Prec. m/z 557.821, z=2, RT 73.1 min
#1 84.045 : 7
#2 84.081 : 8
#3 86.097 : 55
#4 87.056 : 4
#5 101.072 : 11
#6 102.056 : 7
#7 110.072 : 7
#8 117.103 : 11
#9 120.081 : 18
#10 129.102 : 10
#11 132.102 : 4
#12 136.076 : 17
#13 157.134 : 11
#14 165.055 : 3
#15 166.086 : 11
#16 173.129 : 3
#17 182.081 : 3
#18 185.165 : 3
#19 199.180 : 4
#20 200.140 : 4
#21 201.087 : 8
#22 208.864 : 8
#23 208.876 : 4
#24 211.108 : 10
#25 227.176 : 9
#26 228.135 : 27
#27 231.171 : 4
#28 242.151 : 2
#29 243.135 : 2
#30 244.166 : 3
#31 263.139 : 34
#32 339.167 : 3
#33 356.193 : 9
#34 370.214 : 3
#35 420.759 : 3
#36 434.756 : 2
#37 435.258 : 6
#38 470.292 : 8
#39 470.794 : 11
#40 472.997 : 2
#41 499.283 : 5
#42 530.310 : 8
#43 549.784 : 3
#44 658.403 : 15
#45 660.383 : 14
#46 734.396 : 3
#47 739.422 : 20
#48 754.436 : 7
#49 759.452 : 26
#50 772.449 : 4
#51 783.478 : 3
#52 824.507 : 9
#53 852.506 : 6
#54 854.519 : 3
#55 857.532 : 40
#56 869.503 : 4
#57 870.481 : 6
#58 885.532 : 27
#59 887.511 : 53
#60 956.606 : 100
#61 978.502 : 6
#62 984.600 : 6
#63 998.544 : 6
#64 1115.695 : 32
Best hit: VQQVQRLPF, 0.99
Elemental formula: C51H83N15O13
Source protein: Proteasome maturation protein (POMP, Q9Y244)
Residues: 86-94
Organism: Homo sapiens
Marked peaks: {"imm Q-NH3": 84.045, "imm L/I": 86.097, "imm Q": 101.072, "imm F": 120.081, "y1": 166.086, "a2": 200.140, "b2-NH3": 211.108, "b2": 228.135, "y2": 263.139, "b3-NH3": 339.167, "b3": 356.193, "b6²⁺": 370.214, "y5": 660.383, "b6": 739.422, "y6": 759.452, "a7": 824.507, "b7": 852.506, "y7-NH3": 870.481, "y7": 887.511, "y8-NH3": 998.544}
Further peaks fit a co-eluting peptide: RPLYKNIVL (2+, m/z 558.35): y1 132.102, y2 231.171, b4 530.310, b5 658.403, b6 772.449, b7 885.532, b8 984.600

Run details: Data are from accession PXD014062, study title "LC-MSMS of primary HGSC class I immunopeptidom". Sample from Homo sapiens. Experimental condition: material: ovarian tumor tissue; clinical group: high-grade serous ovarian carcinoma; extract: MHC class I immunoprecipitated peptides (W6/32). Prep note: protease digestion skipped. Spectra were acquired on Q Exactive HF.